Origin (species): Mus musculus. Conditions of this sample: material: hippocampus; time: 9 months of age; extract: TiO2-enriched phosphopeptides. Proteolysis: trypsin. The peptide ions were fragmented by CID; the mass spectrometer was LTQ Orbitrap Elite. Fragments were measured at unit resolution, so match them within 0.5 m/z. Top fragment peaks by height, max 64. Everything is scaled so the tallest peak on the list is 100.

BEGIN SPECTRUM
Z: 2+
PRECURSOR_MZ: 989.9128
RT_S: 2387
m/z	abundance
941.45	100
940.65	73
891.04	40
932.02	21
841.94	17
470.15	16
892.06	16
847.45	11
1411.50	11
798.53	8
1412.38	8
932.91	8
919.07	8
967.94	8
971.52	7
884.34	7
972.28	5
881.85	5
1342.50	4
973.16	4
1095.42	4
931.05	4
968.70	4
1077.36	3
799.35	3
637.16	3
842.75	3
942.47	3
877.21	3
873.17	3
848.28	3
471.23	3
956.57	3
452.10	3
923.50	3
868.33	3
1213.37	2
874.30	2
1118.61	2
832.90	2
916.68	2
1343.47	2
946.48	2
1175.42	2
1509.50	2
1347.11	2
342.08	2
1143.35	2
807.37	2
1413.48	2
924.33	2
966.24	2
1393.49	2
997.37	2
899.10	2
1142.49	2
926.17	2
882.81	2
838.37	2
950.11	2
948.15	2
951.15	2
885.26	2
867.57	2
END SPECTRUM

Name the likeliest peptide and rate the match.
1. TPSPKEEDEEAES(+79.97)PPEK	99%

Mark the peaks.
452.10 y(4)-H2O | 470.15 y(4) | 471.23 y(4) isotope | 637.16 y(5) | 841.94 y(15)-H3PO4++ | 847.45 y(14)++ | 868.33 y(8)-H3PO4 | 884.34 b(8) | 885.26 b(8) isotope | 891.04 y(15)++ | 940.65 p-H3PO4++ | 997.37 y(9)-H3PO4 | 1077.36 y(9)-H2O | 1095.42 y(9) | 1142.49 b(10) | 1213.37 b(11) | 1342.50 b(12) | 1343.47 b(12) isotope | 1411.50 b(13)-H3PO4 | 1412.38 b(13)-H3PO4 isotope | 1509.50 b(13)

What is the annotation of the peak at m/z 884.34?
m/z 884.34 is identified as b(8), representing the first 8 residues (TPSPKEED), charge 1+.

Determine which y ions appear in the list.
y4, y5, y9, y14 and y15.

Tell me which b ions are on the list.
b8, b10, b11, b12 and b13.